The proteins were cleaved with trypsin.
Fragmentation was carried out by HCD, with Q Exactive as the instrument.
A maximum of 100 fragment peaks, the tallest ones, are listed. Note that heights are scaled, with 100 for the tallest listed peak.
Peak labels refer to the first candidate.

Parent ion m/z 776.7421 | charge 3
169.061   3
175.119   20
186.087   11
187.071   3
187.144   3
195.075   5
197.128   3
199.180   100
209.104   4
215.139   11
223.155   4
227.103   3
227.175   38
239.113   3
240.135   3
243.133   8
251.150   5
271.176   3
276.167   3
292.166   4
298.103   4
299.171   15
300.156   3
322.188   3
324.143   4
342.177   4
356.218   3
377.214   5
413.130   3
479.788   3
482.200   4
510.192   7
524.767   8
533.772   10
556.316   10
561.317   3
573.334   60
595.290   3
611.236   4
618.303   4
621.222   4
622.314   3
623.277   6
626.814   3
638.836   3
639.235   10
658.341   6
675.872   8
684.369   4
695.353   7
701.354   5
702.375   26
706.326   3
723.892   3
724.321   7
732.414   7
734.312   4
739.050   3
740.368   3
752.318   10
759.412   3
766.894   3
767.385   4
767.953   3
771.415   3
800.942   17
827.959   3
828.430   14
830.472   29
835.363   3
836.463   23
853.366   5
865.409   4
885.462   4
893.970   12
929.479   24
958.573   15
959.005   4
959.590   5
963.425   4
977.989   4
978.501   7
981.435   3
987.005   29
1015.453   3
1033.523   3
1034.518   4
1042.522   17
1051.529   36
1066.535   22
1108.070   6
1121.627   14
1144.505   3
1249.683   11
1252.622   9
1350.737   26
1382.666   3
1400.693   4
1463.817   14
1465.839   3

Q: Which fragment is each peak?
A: 169.061 int(EG-H2O); 175.119 y1+; 187.071 int(EG); 187.144 int(LT-CO); 197.128 int(PV); 199.180 a2+; 209.104 int(AH); 215.139 int(LT); 223.155 int(HL-CO); 227.103 int(EP); 227.175 b2+; 243.133 int(LE); 251.150 int(HL); 276.167 y2+; 292.166 int(YK); 300.156 int(LEG); 322.188 int(AHL); 356.218 b3+; 377.214 y3+; 479.788 y8++; 561.317 y9++; 573.334 y5+; 595.290 b11-H2O++; 658.341 y17+++; 675.872 y11++; 684.369 y6-H2O+; 701.354 y18+++; 702.375 y6+; 732.414 y12++; 739.050 y19+++; 800.942 y13++; 830.472 y7+; 836.463 y14++; 865.409 b8+; 885.462 y15-NH3++; 893.970 y15++; 958.573 y8+; 987.005 y17++; 1042.522 y18-H2O++; 1051.529 y18++; 1108.070 y19++; 1121.627 y9+; 1249.683 y10+; 1350.737 y11+; 1463.817 y12+

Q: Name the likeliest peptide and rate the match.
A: LLEGEDAHLTQYKKEPVTTR [high]